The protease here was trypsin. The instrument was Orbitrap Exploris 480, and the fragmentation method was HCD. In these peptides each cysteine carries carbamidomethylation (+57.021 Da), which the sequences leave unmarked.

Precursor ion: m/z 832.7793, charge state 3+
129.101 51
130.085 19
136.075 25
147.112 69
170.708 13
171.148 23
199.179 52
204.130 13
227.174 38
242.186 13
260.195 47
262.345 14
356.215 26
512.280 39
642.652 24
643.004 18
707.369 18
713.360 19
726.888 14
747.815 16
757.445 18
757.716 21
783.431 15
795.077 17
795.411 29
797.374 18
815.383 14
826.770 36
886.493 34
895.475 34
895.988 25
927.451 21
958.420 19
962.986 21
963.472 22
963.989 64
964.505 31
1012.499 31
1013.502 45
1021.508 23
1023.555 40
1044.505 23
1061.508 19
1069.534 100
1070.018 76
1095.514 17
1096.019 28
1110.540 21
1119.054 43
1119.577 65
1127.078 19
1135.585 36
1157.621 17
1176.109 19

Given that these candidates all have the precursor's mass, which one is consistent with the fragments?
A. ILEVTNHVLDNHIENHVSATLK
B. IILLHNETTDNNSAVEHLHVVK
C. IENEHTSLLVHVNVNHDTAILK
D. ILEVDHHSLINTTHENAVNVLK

ILEVDHHSLINTTHENAVNVLK, labeled D. Counting the matched b and y ions gives 7 for A, 3 for B, 3 for C and 20 for D.

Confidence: 99%
Peaks accounted for: {"1069.534": "b19²⁺", "147.112": "y1", "963.989": "y17²⁺", "199.179": "a2", "129.101": "y1-H2O", "260.195": "y2", "1119.054": "b20²⁺", "1023.555": "y9", "512.280": "y9²⁺", "227.174": "b2", "826.770": "precursor-H2O³⁺", "1135.585": "y20²⁺", "886.493": "y8", "895.475": "y16²⁺", "1012.499": "b18²⁺", "795.411": "y21³⁺+i", "356.215": "b3", "1021.508": "y18²⁺", "927.451": "b16²⁺", "962.986": "b17²⁺", "1110.540": "b20-NH3²⁺", "1127.078": "y20-NH3²⁺", "130.085": "y1-NH3", "707.369": "b6", "757.445": "y7", "1157.621": "b10", "795.077": "y21³⁺", "783.431": "y14²⁺", "726.888": "y13²⁺", "242.186": "y2-H2O"}